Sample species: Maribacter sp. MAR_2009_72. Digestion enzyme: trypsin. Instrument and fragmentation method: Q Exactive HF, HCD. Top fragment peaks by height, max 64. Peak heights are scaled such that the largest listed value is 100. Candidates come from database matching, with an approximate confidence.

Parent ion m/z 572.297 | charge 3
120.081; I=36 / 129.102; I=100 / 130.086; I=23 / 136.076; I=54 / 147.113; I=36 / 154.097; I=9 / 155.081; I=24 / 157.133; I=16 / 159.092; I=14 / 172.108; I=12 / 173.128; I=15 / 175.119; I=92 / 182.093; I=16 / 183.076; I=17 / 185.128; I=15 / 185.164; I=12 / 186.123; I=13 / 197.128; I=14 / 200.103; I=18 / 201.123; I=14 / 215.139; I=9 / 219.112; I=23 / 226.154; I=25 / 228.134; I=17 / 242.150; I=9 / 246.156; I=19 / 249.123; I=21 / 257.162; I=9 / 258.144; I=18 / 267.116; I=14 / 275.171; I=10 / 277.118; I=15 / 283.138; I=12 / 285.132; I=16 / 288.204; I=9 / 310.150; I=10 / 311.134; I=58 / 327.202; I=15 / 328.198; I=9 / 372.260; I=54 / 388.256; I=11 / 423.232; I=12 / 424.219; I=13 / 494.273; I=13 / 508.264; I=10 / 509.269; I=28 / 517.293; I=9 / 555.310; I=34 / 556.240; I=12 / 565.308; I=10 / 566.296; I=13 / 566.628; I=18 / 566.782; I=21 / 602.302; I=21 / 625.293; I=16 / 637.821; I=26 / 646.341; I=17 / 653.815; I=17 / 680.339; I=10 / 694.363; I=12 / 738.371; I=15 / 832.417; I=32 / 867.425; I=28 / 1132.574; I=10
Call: not identified
Precursor neutral mass: 1713.869 Da